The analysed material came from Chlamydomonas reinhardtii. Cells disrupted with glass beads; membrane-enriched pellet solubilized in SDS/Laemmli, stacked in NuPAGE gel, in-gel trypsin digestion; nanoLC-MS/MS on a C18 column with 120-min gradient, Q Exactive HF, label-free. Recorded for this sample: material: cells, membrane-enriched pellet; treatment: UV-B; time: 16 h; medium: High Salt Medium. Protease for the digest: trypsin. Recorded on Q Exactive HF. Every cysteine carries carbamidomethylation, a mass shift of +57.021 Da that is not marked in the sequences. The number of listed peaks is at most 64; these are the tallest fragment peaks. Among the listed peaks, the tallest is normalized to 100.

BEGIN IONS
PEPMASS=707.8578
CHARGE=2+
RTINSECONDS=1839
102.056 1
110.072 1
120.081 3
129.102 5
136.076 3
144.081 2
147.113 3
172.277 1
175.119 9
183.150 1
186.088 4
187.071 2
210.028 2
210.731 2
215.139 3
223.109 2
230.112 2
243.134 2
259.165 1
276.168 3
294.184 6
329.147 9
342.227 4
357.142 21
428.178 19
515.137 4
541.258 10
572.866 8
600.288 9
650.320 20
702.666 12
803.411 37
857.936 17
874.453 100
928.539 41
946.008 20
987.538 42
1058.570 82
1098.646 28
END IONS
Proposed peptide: (fo)-NDVALATAYHGVR (confidence 35%)
Fragment annotation: 110.072 imm H; 136.076 imm Y; 175.119 y1; 329.147 a3; 357.142 b3; 428.178 b4; 541.258 b5; 803.411 y7; 874.453 y8; 987.538 y9; 1058.570 y10